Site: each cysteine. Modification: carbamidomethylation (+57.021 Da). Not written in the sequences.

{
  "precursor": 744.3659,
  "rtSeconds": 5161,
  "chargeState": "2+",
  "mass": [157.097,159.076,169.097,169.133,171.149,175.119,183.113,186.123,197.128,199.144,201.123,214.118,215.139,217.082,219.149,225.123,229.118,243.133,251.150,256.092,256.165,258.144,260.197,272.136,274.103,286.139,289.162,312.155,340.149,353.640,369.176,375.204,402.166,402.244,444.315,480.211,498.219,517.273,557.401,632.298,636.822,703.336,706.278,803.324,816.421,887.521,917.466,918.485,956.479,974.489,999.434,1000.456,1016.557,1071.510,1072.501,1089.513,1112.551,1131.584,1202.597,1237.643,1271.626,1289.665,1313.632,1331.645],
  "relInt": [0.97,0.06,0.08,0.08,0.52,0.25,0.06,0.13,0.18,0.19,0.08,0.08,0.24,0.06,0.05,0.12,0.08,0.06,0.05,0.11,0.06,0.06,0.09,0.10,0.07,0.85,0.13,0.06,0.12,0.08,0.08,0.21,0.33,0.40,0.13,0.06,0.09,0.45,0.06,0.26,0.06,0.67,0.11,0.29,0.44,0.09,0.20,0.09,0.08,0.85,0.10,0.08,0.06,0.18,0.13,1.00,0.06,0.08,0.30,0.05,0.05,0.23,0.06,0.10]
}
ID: GVEIDGTLADDINR (good, 90%)
Formula: C61H102N18O25 | Monoisotopic mass: 1486.7264 Da | Intensity explained: 66% | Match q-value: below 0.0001 | Protein match: Aspartate carbamoyltransferase catalytic subunit (pyrB, Q5LX75) | Protein's organism: Ruegeria pomeroyi | Neutral mass: 1486.717 Da | Order not shown by the fragments: G1-V2
Matched peaks:
- b2, 157.097
- internal GT, 159.076
- y1, 175.119
- internal TL-H2O, 197.128
- internal VE-CO, 201.123
- internal TL, 215.139
- internal EI-H2O, 225.123
- internal VE, 229.118
- internal EI, 243.133
- internal DGT-H2O, 256.092
- a3, 258.144
- y2-NH3, 272.136
- internal DGT, 274.103
- b3, 286.139
- y2, 289.162
- y3, 402.244
- y4, 517.273
- y5, 632.298
- y6, 703.336
- y7, 816.421
- y8, 917.466
- y9-H2O, 956.479
- y9, 974.489
- y10-H2O, 1071.510
- y10, 1089.513
- y11, 1202.597
- y12, 1331.645
Another precursor seems to contribute: VVGTDENTDIALLK (2+, m/z 744.40): b2 199.144, b3 256.165, y2 260.197, y4 444.315, y5 557.401, y8 887.521, y9 1016.557, y10 1131.584, y12 1289.665

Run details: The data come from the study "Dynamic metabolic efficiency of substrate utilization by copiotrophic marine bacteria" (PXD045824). Species in the dataset: Alteromonas macleodii and Ruegeria pomeroyi DSS-3. The sample: strain: DSS-3; material: cells; medium: acetate. The proteins were cleaved with trypsin. What were the spectra measured on? Orbitrap Fusion.